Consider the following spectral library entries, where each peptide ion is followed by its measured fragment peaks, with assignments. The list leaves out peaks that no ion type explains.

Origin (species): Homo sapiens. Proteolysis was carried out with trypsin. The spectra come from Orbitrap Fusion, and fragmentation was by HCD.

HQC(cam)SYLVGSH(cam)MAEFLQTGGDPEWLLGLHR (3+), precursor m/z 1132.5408
175.12 6 y1+
249.10 11 b2-NH3+
266.12 23 b2+
312.18 6 y2+
482.28 15 y4+
560.81 4 y9++
595.37 12 y5+
604.77 7 b10-H2O++
613.77 20 b10++
676.25 5 b5+
679.29 12 b11++
708.45 10 y6+
714.81 16 b12++
779.33 39 b13++
789.33 14 b6+
852.87 30 b14++
888.40 15 b7+
894.53 14 y7+
909.41 13 b15++
973.44 12 b16++
1014.45 4 b9-H2O+
1015.45 6 b17-NH3++
1032.46 8 b9+
1103.61 5 y9-NH3+
1120.63 100 y9+
1126.87 6 parent-NH3+++
1138.50 7 b20++
1292.68 7 y11+
1349.70 22 y12+
1450.74 23 y13+
1561.78 6 y14-NH3+
1565.75 5 y27++
1578.80 13 y14+
1691.88 8 y15+
Probability: 90%

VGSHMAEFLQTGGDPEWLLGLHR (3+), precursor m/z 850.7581
120.08 7 F immonium
159.09 14 W immonium
175.12 13 y1+
199.11 8 int PE-CO
227.10 18 int PE
312.18 12 y2+
331.12 10 int TGGD
381.19 9 b4+
413.18 9 int PEW
425.26 7 y3+
482.28 46 y4+
512.23 15 b5+
526.27 3 int PEWL
560.82 23 y9++
583.27 12 b6+
595.37 53 y5+
694.30 6 b7-H2O+
708.45 45 y6+
712.31 33 b7+
831.38 8 a8+
859.38 63 b8+
894.53 58 y7+
944.47 7 a9+
972.46 43 b9+
1023.57 16 y8+
1100.52 14 b10+
1102.61 4 y9-H2O+
1103.61 4 y9-H2O+ 13C
1120.63 100 y9+
1292.68 8 y11+
1349.69 20 y12+
1430.64 14 b14+
1450.74 19 y13+
Probability: 99%

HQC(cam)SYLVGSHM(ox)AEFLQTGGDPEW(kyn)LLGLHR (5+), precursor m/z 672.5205
120.08 25 F immonium
175.12 14 y1+
199.11 10 int PE-CO
227.10 19 int PE
244.13 12 int VGS
266.12 20 b2+
312.18 18 y2+
331.13 11 int TGGD
417.18 22 int PEW(kyn)
425.26 10 y3+
482.28 100 y4+
562.82 40 y9++
585.26 13 b10++
595.37 93 y5+
658.24 9 b5-H2O+
658.78 23 b11++
676.25 16 b5+
694.30 24 b12++
708.45 42 y6+
758.82 89 b13++
783.39 12 y14-NH3++
789.34 27 b6+
832.35 61 b14++
881.50 10 y7-NH3+
888.40 21 b7+
888.89 19 b15++
898.53 42 y7+
1027.58 16 y8+
1124.62 54 y9+
Probability: 90%